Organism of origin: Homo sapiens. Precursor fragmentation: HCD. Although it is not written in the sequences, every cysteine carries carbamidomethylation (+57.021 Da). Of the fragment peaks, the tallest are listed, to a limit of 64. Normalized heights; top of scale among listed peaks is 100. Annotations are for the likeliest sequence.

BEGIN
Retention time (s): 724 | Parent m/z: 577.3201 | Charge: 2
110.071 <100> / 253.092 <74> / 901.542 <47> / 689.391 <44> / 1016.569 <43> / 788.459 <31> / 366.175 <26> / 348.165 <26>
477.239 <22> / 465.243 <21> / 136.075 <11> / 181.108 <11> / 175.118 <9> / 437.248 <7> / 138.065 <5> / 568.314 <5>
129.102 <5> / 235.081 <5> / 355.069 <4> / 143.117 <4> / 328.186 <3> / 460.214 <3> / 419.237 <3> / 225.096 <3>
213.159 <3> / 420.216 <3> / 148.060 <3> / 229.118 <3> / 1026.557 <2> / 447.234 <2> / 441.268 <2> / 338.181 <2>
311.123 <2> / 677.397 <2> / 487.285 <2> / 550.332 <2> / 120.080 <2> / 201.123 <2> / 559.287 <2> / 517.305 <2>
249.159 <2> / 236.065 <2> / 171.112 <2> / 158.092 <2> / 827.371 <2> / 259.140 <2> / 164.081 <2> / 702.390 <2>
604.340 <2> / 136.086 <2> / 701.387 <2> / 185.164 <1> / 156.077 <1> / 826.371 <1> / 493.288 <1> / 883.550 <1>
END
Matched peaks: 175.118 y1 +R | 420.216 y4 +GST | 477.239 y5 +G | 689.391 y7 +LV | 788.459 y8 +V | 901.542 y9 +L | 1016.569 y10 +D | 253.092 b2 +HD | 366.175 b3 +L | 465.243 b4 +V | 677.397 b6 +LV | 158.092 y1-NH3 | 259.140 y2-NH3 | 460.214 y5-NH3 | 559.287 y6-NH3 | 235.081 b2-H2O | 348.165 b3-H2O | 447.234 b4-H2O | 225.096 a2 | 338.181 a3 | 437.248 a4 | 568.314 precursor-H2O 2+ | 185.164 internal-LV-CO | 201.123 internal-DL-CO | 213.159 internal-LV | 229.118 internal-DL | 328.186 internal-DLV | 441.268 internal-DLVL | 110.071 immonium H
Possible peptides:
* HDLVLVGGSTR (uncertain)
* HDIVLVGGSTR (uncertain)
Neutral mass: 1152.626 Da